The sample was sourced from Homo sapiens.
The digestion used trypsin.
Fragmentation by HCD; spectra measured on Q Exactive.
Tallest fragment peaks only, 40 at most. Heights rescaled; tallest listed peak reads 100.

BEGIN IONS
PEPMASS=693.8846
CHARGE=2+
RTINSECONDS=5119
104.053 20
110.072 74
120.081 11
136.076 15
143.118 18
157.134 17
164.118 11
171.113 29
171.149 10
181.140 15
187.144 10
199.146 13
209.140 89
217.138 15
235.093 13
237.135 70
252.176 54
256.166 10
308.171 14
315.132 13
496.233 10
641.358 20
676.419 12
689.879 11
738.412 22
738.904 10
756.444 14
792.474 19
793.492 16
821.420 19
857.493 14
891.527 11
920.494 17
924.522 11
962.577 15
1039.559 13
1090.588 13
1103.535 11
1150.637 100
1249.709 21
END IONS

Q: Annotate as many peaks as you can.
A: y1 +R(+6.02) 181.140, y2 +A 252.176, y8 792.474, y9 +V 891.527, y10 +A 962.577, y12 +GM 1150.637, y13 +V 1249.709, b2 +HV 237.135, b5 +GMA 496.233, a2 209.140, internal-AV-CO 143.118, internal-AV 171.113, imm. M 104.053, imm. H 110.072

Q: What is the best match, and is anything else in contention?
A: HVGMAVAGLLADAR(+6.02)
Confidence: confident